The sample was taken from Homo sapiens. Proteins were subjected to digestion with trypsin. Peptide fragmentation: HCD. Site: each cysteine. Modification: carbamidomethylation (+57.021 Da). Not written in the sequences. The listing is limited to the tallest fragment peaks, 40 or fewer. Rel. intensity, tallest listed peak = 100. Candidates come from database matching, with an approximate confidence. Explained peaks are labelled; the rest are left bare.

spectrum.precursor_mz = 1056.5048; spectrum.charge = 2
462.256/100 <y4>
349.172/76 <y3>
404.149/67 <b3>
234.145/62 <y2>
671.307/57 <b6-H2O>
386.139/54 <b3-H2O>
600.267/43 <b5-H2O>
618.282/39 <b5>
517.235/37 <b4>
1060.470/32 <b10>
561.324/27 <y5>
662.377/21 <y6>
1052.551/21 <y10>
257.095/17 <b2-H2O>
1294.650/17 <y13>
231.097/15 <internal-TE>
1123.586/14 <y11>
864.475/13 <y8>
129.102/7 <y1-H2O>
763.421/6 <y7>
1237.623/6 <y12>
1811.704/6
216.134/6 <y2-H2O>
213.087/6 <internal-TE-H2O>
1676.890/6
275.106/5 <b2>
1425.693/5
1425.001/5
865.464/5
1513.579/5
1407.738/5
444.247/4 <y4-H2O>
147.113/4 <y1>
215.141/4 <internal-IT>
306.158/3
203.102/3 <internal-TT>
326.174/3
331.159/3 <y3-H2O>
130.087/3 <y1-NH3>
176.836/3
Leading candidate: (ac)-MTEITAEGNASTTTTVIDSK
Probability correct: 99%
Other contenders: none close
PTMs: acetylation on the N-terminus | Calculated monoisotopic mass: 2110.9940 Da | Explained intensity: 94% | Bond coverage: 16 of 19 | Protein's organism: Homo sapiens | Order not shown by the fragments: M1-T2, A6-E7, S11-T12